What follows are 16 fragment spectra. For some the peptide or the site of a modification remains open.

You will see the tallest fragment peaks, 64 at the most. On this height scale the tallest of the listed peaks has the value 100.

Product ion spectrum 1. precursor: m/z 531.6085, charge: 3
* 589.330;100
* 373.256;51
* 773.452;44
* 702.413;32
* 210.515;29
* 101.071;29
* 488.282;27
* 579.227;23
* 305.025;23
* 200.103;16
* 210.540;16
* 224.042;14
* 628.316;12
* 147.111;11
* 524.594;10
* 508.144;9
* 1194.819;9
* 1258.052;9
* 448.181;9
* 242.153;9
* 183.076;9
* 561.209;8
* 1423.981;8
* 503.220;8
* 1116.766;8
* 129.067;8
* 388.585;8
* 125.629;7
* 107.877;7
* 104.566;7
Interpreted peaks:
* 373.256 = y3
* 488.282 = y4
* 589.330 = y5
* 702.413 = y6
* 773.452 = y7
* 200.103 = b2
* 448.181 = b4
* 579.227 = b5
* 183.076 = b2-NH3
* 628.316 = b6-CH4SO
* 101.071 = immonium Q
First choice: AQM[+15.9949]TMIQAITDALR[+14.0157] (confidence 50%) / AQMTM[+15.9949]IQAITDALR[+14.0157] (confidence 25%) / AQM[+15.9949]TMIQAITD[+14.0157]ALR (confidence 10%) / something unlisted (confidence 15%)
From protein: Pyruvate dehydrogenase E1 component subunit beta (pdhB, P21882) | Organism: Bacillus subtilis

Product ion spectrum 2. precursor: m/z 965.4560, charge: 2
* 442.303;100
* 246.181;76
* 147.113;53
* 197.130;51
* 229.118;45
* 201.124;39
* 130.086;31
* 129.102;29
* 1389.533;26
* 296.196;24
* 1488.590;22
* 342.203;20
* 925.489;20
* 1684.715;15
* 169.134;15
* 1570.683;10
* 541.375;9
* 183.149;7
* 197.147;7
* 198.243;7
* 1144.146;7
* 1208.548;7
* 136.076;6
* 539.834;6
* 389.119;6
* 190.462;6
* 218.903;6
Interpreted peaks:
* 147.113 = y1
* 246.181 = y2
* 442.303 = y4
* 541.375 = y5
* 925.489 = y9
* 229.118 = b2
* 342.203 = b3
* 1389.533 = b12
* 1488.590 = b13
* 1684.715 = b15
* 129.102 = y1-H2O
* 130.086 = y1-NH3
* 1570.683 = y14-H2O
* 201.124 = a2
* 169.134 = VP-CO internal
* 197.130 = VP internal
* 296.196 = VPV internal
* 136.076 = immonium Y
First choice: DLLSEYDFPGDDVPVVK with a sodium ion in place of a proton (+21.982 Da); the site is not settled (confidence 40%) / something unlisted (confidence 60%)

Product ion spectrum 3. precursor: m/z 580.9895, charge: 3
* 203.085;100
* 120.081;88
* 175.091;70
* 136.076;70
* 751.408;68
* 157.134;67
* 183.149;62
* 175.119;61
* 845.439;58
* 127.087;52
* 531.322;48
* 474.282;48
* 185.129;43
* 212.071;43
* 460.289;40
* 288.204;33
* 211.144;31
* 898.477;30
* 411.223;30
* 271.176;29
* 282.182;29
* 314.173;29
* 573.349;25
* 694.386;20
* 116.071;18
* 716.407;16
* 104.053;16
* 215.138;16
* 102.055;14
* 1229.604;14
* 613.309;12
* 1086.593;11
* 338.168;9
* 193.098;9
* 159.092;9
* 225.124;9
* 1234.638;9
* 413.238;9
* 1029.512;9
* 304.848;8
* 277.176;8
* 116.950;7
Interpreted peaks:
* 175.119 = y1
* 288.204 = y2
* 474.282 = y3
* 573.349 = y4
* 716.407 = y5
* 845.439 = y6
* 1086.593 = y9
* 185.129 = b2
* 314.173 = b3
* 271.176 = y2-NH3
* 157.134 = a2
* 413.238 = IVEA internal
* 102.055 = immonium E
* 159.092 = immonium W
First choice: ALEIVEAGIEE[+14.0157]VWIR (confidence 85%) / something unlisted (confidence 15%)
Matched intensity: 33% | Bonds covered: 9 of 14 | From protein: DNA-directed RNA polymerase subunit beta' (rpoC, P37871) | Organism: Bacillus subtilis | Residues the ladder does not order: A1-L2, I4-E6, A7-I9

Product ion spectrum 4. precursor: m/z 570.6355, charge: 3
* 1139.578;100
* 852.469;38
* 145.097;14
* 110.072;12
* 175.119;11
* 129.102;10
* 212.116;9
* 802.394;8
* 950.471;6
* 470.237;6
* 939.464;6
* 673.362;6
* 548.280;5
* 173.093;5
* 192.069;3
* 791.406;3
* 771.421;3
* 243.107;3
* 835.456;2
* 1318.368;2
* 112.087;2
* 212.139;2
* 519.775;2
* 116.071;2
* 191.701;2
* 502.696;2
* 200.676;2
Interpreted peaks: nothing assigned
First choice: none found

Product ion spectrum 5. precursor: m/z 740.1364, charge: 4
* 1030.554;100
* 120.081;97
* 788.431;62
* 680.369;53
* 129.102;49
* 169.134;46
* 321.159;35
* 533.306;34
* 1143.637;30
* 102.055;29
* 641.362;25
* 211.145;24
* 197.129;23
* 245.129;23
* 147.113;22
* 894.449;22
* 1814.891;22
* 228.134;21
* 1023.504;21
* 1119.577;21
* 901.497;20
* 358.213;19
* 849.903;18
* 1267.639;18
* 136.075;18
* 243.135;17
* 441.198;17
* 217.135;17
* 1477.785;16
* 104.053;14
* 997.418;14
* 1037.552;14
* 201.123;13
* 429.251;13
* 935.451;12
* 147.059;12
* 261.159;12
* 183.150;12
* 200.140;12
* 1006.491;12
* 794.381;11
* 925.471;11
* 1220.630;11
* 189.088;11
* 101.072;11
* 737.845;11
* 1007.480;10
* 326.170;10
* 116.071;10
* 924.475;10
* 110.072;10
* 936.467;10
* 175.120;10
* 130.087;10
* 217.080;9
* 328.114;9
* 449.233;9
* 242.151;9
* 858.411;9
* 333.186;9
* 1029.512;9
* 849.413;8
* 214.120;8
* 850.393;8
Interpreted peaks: nothing assigned
First choice: unassigned

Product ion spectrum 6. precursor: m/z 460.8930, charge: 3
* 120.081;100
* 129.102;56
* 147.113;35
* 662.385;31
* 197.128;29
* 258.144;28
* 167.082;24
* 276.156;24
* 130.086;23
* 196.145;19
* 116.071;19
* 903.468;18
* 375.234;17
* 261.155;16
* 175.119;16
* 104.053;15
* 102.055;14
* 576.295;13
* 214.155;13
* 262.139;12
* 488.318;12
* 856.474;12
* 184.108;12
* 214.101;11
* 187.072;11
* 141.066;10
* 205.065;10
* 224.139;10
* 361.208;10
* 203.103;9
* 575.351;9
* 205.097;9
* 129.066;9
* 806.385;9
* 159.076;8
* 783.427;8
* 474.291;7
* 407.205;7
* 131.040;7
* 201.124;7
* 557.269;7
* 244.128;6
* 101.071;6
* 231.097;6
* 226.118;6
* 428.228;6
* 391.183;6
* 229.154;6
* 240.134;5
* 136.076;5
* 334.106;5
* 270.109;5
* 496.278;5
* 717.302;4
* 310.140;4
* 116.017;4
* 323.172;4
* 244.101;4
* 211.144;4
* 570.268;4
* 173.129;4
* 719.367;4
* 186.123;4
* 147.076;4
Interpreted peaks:
* 147.113 = y1
* 276.156 = y2
* 391.183 = y3
* 576.295 = y5
* 719.367 = y6
* 806.385 = y7
* 570.268 = y10++
* 129.102 = y1-H2O
* 130.086 = y1-NH3
* 258.144 = y2-H2O
* 224.139 = b2-H2O
* 428.228 = b4-H2O
* 557.269 = b5-H2O
* 101.071 = a1
* 214.155 = a2
* 102.055 = immonium E
* 120.081 = immonium F
First choice: QLFGESE[+14.0157]GKDEK (confidence 85%) / something unlisted (confidence 15%)
Matched intensity: 43% | Bonds covered: 7 of 11 | From protein: Glucose-6-phosphate isomerase (pgi, P80860) | Organism: Bacillus subtilis | Residues the ladder does not order: Q1-L2, F3-E5, G8-K9

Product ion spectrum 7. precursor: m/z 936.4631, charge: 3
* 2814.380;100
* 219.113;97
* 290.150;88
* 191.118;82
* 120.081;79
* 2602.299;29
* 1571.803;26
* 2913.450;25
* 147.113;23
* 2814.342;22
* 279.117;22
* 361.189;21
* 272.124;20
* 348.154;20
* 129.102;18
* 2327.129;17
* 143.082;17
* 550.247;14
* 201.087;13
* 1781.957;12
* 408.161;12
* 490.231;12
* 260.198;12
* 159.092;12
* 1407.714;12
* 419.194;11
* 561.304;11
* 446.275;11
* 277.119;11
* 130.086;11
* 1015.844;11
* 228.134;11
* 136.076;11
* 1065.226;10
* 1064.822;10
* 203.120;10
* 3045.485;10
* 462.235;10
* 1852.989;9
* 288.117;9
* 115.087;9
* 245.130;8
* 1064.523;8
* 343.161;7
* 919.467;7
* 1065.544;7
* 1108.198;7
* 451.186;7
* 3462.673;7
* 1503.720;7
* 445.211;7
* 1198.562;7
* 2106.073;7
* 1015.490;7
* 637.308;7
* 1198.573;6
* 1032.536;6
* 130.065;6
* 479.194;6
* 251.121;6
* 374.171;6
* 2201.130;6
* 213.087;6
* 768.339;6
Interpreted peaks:
* 147.113 = y1
* 1571.803 = y13
* 1781.957 = y15
* 1852.989 = y16
* 288.117 = b3
* 451.186 = b4
* 550.247 = b5
* 129.102 = y1-H2O
* 130.086 = y1-NH3
* 120.081 = immonium F
* 136.076 = immonium Y
First choice: TGEYVEFEAPLPEDMAE[+14.0157]LIENLRK (confidence 10%) / TGEYVEFEAPLPEDMAELIE[+14.0157]NLRK (confidence 10%) / TGEYVEFEAPLPEDMAELIENLR[+14.0157]K (confidence 5%) / TGEYVEFEAPLPE[+14.0157]DMAELIENLRK (confidence 5%) / something unlisted (confidence 70%)

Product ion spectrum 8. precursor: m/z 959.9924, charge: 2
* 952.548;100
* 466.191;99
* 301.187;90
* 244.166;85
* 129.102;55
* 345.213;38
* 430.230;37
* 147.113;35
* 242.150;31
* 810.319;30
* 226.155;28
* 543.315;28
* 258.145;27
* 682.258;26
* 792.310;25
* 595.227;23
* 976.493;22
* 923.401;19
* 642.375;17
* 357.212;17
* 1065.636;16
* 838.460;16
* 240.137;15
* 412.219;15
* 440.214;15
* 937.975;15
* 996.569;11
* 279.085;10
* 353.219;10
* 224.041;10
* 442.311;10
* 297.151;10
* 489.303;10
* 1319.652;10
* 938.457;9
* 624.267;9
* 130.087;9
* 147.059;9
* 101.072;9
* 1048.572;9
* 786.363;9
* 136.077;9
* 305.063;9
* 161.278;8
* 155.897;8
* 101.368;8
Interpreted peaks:
* 147.113 = y1
* 244.166 = y2
* 345.213 = y3
* 996.569 = y9
* 242.150 = b3
* 466.191 = b5
* 595.227 = b6
* 682.258 = b7
* 810.319 = b8
* 923.401 = b9
* 129.102 = y1-H2O
* 130.087 = y1-NH3
* 226.155 = y2-H2O
* 792.310 = b8-H2O
* 101.072 = a2
First choice: AGLAEESQIPNVVLETPK and an aluminium ion in place of three protons (+23.958 Da), position not fixed by the fragments (confidence 90%)
From protein: Arginine--tRNA ligase (argS, P46906) | Organism: Bacillus subtilis

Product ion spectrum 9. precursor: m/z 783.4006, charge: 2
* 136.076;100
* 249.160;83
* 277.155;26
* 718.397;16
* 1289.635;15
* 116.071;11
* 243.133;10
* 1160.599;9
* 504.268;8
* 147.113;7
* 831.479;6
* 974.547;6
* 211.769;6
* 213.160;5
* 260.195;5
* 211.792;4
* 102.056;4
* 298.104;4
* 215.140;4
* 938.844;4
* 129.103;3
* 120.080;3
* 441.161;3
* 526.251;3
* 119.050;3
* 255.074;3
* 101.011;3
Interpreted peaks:
* 147.113 = y1
* 260.195 = y2
* 504.268 = y4
* 718.397 = y6
* 831.479 = y7
* 974.547 = y8
* 1160.599 = y10
* 1289.635 = y11
* 277.155 = b2
* 129.103 = y1-H2O
* 249.160 = a2
* 215.140 = IT internal
* 243.133 = LE internal
* 102.056 = immonium E
* 136.076 = immonium Y
First choice: YLEGEE[+14.0157]ITIDELK (confidence 85%) / YLEGE[+14.0157]EITIDELK (confidence 5%)
Matched intensity: 85% | Bonds covered: 8 of 12 | From protein: Elongation factor G (fusA, P80868) | Organism: Bacillus subtilis | Residues the ladder does not order: Y1-L2, G4-E5, T8-I9, D10-E11

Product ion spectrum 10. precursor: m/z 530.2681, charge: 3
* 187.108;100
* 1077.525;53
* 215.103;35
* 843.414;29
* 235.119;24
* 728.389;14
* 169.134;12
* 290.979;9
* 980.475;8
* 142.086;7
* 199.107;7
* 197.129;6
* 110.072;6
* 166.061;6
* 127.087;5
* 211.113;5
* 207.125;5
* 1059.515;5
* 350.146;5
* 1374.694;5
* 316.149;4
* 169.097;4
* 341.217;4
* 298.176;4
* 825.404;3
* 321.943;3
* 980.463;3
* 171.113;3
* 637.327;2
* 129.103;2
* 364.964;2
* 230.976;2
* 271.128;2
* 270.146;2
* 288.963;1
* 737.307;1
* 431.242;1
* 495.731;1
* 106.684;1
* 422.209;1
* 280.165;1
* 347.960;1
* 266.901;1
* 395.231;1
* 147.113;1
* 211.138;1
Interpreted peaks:
* 147.113 = y1
* 341.217 = y3
* 171.113 = y3++
* 728.389 = y6
* 843.414 = y7
* 422.209 = y7++
* 980.475 = y8
* 1077.525 = y9
* 637.327 = y11++
* 1374.694 = y12
* 215.103 = b2
* 316.149 = b3
* 129.103 = y1-H2O
* 187.108 = a2
* 169.134 = PV-CO internal
* 197.129 = PV internal
* 199.107 = TP internal
* 207.125 = PH-CO internal
* 235.119 = PH internal
* 280.165 = VTP-H2O internal
* 298.176 = VTP internal
* 350.146 = PHN[+0.9840] internal
* 395.231 = TPVP internal
* 431.242 = PVPH internal
* 110.072 = immonium H
First choice: DVTPVPHN[+0.9840]GC[+71.0371]RPPK (confidence 90%)
From protein: Small ribosomal subunit protein uS11 (rpsK, P04969) | Organism: Bacillus subtilis

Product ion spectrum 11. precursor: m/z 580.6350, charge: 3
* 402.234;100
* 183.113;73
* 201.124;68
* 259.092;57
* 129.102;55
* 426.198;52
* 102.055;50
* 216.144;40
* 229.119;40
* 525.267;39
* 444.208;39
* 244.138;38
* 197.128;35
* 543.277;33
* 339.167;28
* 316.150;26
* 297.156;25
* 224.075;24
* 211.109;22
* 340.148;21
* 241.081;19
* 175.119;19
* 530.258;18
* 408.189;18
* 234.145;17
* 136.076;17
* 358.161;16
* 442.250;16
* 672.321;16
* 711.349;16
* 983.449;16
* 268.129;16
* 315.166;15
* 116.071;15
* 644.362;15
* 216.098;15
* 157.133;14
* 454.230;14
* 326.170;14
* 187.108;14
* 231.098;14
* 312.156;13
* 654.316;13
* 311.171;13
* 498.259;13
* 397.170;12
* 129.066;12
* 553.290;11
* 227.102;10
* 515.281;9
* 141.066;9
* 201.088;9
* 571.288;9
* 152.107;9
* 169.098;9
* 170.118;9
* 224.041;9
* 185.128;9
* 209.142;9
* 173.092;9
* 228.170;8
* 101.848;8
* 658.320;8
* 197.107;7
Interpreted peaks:
* 234.145 = y2
* 402.234 = y4
* 644.362 = y6
* 515.281 = y9++
* 553.290 = b5
* 711.349 = b7
* 983.449 = b9
* 129.102 = y1-H2O
* 102.055 = immonium E
First choice: GRNPQTGE[+14.0157]EIEIPASK (confidence 20%) / GRNPQTGEE[+14.0157]IEIPASK (confidence 20%) / something unlisted (confidence 60%)

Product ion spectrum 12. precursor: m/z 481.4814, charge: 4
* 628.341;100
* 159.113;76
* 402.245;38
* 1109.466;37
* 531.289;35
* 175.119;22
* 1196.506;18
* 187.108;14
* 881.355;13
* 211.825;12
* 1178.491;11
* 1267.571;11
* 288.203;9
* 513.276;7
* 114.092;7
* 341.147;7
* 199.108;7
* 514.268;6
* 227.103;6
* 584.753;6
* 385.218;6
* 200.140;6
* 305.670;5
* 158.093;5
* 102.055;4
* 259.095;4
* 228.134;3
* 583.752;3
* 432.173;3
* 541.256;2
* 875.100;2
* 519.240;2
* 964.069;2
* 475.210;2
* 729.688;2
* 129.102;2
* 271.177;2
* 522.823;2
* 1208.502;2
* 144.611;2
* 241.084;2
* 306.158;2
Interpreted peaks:
* 175.119 = y1
* 288.203 = y2
* 402.245 = y3
* 531.289 = y4
* 628.341 = y5
* 187.108 = b2
* 881.355 = b8
* 1109.466 = b10
* 1196.506 = b11
* 158.093 = y1-NH3
* 271.177 = y2-NH3
* 385.218 = y3-NH3
* 513.276 = y4-H2O
* 305.670 = y5-H2O++
* 306.158 = y5-NH3++
* 1178.491 = b11-H2O
* 159.113 = a2
* 199.108 = PE-CO internal
* 200.140 = NI-CO internal
* 227.103 = PE internal
* 228.134 = NI internal
* 341.147 = PEN internal
* 102.055 = immonium E
First choice: SVEELVADLDSVPENIR with a calcium ion in place of two protons (+37.947 Da); the site is not settled (confidence 90%)
From protein: Superoxide dismutase [Mn] (sodA, P54375) | Organism: Bacillus subtilis

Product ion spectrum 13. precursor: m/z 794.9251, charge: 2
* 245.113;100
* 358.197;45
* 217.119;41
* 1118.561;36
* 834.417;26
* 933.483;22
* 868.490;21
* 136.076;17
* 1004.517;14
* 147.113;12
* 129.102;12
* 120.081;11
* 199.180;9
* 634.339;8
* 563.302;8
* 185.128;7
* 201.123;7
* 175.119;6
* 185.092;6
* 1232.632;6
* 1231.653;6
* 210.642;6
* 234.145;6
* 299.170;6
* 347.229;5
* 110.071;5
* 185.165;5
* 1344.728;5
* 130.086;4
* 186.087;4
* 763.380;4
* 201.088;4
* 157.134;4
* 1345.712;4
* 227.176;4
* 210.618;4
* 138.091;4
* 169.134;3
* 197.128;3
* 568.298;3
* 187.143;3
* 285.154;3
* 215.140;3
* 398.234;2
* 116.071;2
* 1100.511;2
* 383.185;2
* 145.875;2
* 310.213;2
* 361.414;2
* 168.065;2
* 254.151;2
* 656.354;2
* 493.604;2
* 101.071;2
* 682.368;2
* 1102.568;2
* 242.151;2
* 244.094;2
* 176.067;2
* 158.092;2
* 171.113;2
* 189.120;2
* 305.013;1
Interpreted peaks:
* 147.113 = y1
* 234.145 = y2
* 347.229 = y3
* 563.302 = y5
* 634.339 = y6
* 763.380 = y7
* 834.417 = y8
* 933.483 = y9
* 1004.517 = y10
* 1118.561 = y11
* 1231.653 = y12
* 1344.728 = y13
* 245.113 = b2
* 358.197 = b3
* 656.354 = b6
* 129.102 = y1-H2O
* 130.086 = y1-NH3
* 568.298 = b5-NH3
* 217.119 = a2
* 158.092 = NA-CO internal
* 171.113 = AV internal
* 186.087 = NA internal
* 199.180 = LI-CO internal
* 201.088 = AE internal
* 201.123 = LS internal
* 227.176 = LI internal
* 242.151 = AVA internal
* 285.154 = NAV internal
* 299.170 = INA internal
First choice: TE[+14.0157]LINAVAEASELSK (confidence 85%) / something unlisted (confidence 15%)
Matched intensity: 72% | Bonds covered: 12 of 14 | From protein: DNA-binding protein HU 1 (hbs, P08821) | Organism: Bacillus subtilis | Residues the ladder does not order: T1-E2, S11-E12

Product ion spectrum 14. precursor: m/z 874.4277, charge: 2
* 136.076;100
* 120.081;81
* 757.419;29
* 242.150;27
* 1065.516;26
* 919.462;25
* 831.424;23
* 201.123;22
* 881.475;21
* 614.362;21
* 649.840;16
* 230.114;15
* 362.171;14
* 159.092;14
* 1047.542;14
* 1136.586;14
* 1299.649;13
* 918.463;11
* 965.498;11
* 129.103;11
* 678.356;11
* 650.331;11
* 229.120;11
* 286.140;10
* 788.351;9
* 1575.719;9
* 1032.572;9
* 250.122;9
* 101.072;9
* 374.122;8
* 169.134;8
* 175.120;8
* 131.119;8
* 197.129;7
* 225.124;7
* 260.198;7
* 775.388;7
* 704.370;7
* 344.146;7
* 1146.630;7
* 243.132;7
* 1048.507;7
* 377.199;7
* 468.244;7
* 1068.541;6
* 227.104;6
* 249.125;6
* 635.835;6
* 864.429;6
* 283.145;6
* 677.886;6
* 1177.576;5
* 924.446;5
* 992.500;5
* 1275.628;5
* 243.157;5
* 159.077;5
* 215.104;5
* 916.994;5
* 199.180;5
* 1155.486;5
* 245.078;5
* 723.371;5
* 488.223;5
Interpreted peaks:
* 377.199 = y3
* 704.370 = y6
* 1047.542 = y9
* 1146.630 = y10
* 229.120 = b2
* 344.146 = b3
* 129.103 = y1-H2O
* 201.123 = a2
First choice: DIDEEVETLAE[+14.0157]LTEK (confidence 30%) / something unlisted (confidence 70%)

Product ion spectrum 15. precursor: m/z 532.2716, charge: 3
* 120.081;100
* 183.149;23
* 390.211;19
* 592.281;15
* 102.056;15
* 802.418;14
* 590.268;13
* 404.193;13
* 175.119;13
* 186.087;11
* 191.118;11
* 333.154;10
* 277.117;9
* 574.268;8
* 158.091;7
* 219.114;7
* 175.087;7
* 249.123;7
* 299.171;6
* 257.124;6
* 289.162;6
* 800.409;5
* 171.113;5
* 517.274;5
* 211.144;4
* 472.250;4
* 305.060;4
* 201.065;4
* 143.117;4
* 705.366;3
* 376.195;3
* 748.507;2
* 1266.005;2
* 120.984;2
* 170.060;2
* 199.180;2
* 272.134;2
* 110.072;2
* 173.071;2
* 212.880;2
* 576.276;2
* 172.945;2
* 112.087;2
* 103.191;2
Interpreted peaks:
* 175.119 = y1
* 289.162 = y2
* 390.211 = y3
* 592.281 = y4
* 705.366 = y5
* 802.418 = y6
* 219.114 = b2
* 333.154 = b3
* 404.193 = b4
* 517.274 = b5
* 158.091 = y1-NH3
* 272.134 = y2-NH3
* 574.268 = y4-H2O
* 191.118 = a2
* 376.195 = a4
* 183.149 = PL-CO internal
* 186.087 = AN internal
* 211.144 = PL internal
* 249.123 = FE-CO internal
* 257.124 = ANA internal
* 277.117 = FE internal
* 299.171 = NAI internal
* 102.056 = immonium E
* 112.087 = immonium R-NH3
* 120.081 = immonium F
First choice: FANAIFEPLW[+15.9949]TNR (confidence 90%)
Matched intensity: 82% | Bonds covered: 10 of 12 | From protein: Glucose-6-phosphate 1-dehydrogenase (zwf, P54547) | Organism: Bacillus subtilis | Residues the ladder does not order: F1-A2, F6-E7

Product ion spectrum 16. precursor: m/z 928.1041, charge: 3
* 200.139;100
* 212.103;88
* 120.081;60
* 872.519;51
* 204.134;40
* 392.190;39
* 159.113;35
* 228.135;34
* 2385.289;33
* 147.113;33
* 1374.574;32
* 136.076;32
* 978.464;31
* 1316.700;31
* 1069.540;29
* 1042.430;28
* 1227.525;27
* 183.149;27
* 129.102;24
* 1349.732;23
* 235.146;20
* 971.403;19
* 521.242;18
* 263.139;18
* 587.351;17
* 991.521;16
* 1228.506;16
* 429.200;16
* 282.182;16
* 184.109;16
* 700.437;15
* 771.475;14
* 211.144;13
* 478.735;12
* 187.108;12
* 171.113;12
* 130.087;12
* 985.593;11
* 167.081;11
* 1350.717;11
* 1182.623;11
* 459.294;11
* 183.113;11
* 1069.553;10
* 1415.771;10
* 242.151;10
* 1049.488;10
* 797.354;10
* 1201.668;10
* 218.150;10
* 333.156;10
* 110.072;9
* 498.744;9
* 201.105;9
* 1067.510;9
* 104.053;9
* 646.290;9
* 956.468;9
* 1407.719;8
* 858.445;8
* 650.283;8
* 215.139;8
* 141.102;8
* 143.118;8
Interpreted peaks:
* 147.113 = y1
* 204.134 = y2
* 392.190 = y4
* 521.242 = y5
* 650.283 = y6
* 797.354 = y7
* 971.403 = y8
* 1042.430 = y9
* 1227.525 = y11
* 1374.574 = y12
* 228.135 = b2
* 1407.719 = b15
* 129.102 = y1-H2O
* 130.087 = y1-NH3
* 187.108 = y2-NH3
* 200.139 = a2
* 242.151 = IAG internal
* 282.182 = PIA internal
* 333.156 = FGQ internal
* 104.053 = immonium M
* 120.081 = immonium F
First choice: NIPIAGAAGDQQSALFGQAC[+71.0371]FEEGMGK isolated at M+1 (confidence 90%)
From protein: Glycerol kinase (glpK, P18157) | Organism: Bacillus subtilis

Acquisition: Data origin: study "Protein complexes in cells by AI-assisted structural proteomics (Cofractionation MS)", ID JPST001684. The biological source of the sample is Bacillus subtilis subsp. subtilis str. 168. The study maps protein–protein interactions in Bacillus subtilis by combining in-cell crosslinking MS, co-fractionation MS and AlphaFold-Multimer structure prediction. In this co-fractionation dataset, lysates of cells crosslinked in vivo with DSSO and of untreated cells (three replicates each) were separated by size exclusion chromatography and fractions analysed by label-free LC-MS/MS to compare co-elution profiles. Cleavage enzyme: trypsin. Mass spectrometer: Q Exactive.